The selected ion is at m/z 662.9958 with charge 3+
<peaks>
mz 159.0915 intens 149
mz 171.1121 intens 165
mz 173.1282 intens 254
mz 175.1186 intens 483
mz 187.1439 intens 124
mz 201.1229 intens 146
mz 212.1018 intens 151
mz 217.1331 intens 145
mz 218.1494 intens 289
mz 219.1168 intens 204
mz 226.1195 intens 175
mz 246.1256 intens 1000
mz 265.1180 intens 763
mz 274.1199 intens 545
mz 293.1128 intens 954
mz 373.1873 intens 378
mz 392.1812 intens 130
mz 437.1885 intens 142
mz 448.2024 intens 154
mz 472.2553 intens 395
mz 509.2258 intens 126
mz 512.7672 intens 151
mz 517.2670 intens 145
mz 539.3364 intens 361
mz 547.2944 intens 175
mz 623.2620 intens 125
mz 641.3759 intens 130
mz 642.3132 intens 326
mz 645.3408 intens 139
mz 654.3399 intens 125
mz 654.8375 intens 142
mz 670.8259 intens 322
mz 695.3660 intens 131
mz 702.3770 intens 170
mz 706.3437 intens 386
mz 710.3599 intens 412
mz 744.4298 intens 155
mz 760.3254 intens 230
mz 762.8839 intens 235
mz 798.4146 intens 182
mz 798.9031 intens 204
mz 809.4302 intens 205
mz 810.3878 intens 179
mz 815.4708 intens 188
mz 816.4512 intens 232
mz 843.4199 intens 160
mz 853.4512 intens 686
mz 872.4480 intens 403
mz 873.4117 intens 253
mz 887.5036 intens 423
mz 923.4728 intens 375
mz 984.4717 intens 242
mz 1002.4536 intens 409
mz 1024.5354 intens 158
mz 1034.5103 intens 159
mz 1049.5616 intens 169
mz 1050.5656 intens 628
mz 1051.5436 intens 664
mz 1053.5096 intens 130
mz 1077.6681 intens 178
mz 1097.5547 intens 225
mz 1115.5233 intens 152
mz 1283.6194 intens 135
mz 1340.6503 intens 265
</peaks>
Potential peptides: {"YEVALAGPALELHNC[+57.0215]MAK": "99%"}
Precursor mass error: -2.4 ppm | Bonds covered: 13 of 17 | From protein: BRISC and BRCA1-A complex member 1 (BABAM1, Q9NWV8) | Measured neutral mass: 1985.966 Da | Residues the ladder does not order: Y1-E2, P8-A9, C15-M16, A17-K18
Matched peaks:
y_2	218.1494
y_4	509.2258
y_5	623.2620
y_6	760.3254
y_7	873.4117
y_8	1002.4536
y_9	1115.5233
y_11	1283.6194
y_11²⁺	642.3132
y_12	1340.6503
y_12²⁺	670.8259
y_13²⁺	706.3437
y_14²⁺	762.8839
y_15²⁺	798.4146
b_2	293.1128
b_3	392.1812
b_9	872.4480
y_2-NH3	201.1229
a_2	265.1180
int(AGP)	226.1195

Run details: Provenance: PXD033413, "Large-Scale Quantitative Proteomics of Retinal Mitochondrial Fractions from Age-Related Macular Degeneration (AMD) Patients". Source organism: Homo sapiens. Experimental condition: material: retinal pigment epithelium, organelle-enriched fraction; clinical group: early AMD (Minnesota Grading System stage 2). Digestion protease: trypsin. Instrument for these spectra: Orbitrap Fusion Lumos.